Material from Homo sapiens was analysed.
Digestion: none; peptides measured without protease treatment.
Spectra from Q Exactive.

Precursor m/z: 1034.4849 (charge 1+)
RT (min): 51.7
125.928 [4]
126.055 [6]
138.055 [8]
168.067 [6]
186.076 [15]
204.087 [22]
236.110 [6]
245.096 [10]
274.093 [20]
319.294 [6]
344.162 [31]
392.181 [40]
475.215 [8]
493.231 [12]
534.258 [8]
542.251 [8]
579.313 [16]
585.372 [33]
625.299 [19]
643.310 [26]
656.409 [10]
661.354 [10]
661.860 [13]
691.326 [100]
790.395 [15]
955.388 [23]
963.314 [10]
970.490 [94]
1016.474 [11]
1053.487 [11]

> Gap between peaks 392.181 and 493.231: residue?
Gap 101.050: threonine (T), residue mass 101.048.

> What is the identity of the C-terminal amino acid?
Phenylalanine, i.e. F.

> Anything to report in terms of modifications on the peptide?
Yes, modified as follows: oxidation on M1.

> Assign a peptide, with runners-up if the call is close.
M(+15.99)PVPTTPEF - 99%

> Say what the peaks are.
y3+: 392.181
y4+: 493.231
y6+: 691.326
y7+: 790.395
b2+: 245.096
b3+: 344.162
b6+: 643.310
y4-H2O+: 475.215
b6-CH4SO+: 579.313
b6-H2O+: 625.299
precursor-CH4SO+: 970.490
precursor-H2O+: 1016.474

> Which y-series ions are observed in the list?
y3, y4, y6 and y7.

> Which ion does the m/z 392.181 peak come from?
You are looking at y3+ at m/z 392.181, which corresponds to the last 3 residues (PEF), charge 1+.